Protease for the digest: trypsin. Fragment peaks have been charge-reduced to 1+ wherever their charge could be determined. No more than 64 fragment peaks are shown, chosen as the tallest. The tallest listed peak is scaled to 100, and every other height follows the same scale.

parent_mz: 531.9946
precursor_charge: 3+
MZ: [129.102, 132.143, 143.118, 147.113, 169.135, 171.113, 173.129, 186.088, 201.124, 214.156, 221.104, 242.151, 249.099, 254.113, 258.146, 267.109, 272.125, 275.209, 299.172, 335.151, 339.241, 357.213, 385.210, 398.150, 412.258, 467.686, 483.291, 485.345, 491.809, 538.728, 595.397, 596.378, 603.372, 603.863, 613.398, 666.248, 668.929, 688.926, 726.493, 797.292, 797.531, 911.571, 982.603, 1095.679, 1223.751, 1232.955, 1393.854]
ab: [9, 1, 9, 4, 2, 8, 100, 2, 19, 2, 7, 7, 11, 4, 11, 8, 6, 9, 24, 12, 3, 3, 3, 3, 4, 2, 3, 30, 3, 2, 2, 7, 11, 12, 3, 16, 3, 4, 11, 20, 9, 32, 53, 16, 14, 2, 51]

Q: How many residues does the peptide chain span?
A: Peptide length = 15 residues.

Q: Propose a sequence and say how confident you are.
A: SLGLQIANALQPIKK
Assignment confidence: 0.99

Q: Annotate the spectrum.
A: 129.10: y1-H2O | 143.12: int LG-CO | 147.11: y1 | 171.11: int LG | 173.13: a2 | 186.09: int AN | 201.12: b2 | 214.16: int LQ-CO | 242.15: int LQ | 258.15: b3 | 275.21: y2 | 299.17: int GLQ | 339.24: int PIK | 412.26: int LGLQ | 483.29: y9-NH3^2 | 485.35: y4 | 491.81: y9^2 | 596.38: y5-NH3 | 603.86: y11-NH3^2 | 613.40: y5 | 668.93: y12^2 | 688.93: y13-NH3^2 | 726.49: y6 | 797.53: y7 | 911.57: y8 | 982.60: y9 | 1095.68: y10 | 1223.75: y11 | 1393.85: y13

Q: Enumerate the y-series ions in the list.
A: y1, y2, y4, y5, y6, y7, y8, y9, y10, y11, y12 and y13.

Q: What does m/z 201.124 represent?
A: m/z 201.124 represents b2, namely the first 2 residues (SL), charge 1+.

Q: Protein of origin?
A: Ubiquinone biosynthesis monooxygenase COQ6, mitochondrial (LOC113499099, A0A7E5W401, Trichoplusia ni), residues 454 to 468.

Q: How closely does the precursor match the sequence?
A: The calculated m/z comes out at 531.9944, for an error of +0.4 ppm.